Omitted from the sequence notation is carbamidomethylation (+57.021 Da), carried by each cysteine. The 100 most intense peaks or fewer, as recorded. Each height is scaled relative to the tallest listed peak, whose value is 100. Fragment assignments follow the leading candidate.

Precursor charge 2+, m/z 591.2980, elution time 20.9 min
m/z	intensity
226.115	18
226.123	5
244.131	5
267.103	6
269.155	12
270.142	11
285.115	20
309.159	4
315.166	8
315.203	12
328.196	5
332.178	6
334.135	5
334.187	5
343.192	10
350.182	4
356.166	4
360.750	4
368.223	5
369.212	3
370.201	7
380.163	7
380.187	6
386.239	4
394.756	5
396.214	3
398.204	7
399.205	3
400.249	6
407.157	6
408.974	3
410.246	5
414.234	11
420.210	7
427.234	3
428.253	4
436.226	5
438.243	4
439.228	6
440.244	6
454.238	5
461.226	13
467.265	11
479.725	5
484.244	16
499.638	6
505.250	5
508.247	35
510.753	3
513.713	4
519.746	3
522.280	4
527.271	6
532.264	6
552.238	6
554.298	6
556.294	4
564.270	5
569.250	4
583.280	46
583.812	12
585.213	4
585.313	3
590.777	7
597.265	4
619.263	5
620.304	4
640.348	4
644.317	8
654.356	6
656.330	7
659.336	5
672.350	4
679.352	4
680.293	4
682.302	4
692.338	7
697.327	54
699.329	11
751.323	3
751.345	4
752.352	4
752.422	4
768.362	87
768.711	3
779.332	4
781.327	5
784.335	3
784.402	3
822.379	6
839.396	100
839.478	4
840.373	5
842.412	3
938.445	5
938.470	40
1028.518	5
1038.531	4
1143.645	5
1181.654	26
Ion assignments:
- y(2) +HE, 285.115
- y(3) +L, 398.204
- y(5) +GQ, 583.280
- y(6) +N, 697.327
- y(7) +A, 768.362
- y(8) +A, 839.396
- y(8)++, 420.210
- y(9) +V, 938.470
- b(3) +GSV, 244.131
- b(4) +V, 343.192
- b(5) +A, 414.234
- b(8) +ANG, 656.330
- b(9) +Q, 784.402
- y(3)-H2O, 380.187
- y(4)-H2O, 508.247
- y(6)-NH3, 680.293
- y(7)-NH3, 751.345
- y(8)-NH3, 822.379
- y(9)-NH3++, 461.226
- y(10)-NH3++, 510.753
- b(3)-H2O, 226.115
- b(6)-H2O, 467.265
- a(4), 315.203
- a(5), 386.239
- int GQLH, 436.226
- y(3) 13C, 399.205
- y(7)-NH3 13C, 752.352
Hits:
  GSVVAANGQLHE (99%)
Mods: none; Elemental formula: C49H80N16O18; Error: -1.9 ppm; Cleavages seen: 8 of 11; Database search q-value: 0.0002; Source protein: Fructokinase (CCNA_03849, A0A0H3CE85); Residues: 250-261; Residues whose order the peaks leave open: G1-V3, H11-E12

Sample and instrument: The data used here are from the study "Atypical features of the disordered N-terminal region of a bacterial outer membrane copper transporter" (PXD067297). Species sampled: Caulobacter vibrioides NA1000. Sample details: strain: NA1000; medium: PYE. Peptides were generated by digestion with trypsin. Note that the instrument was timsTOF Pro.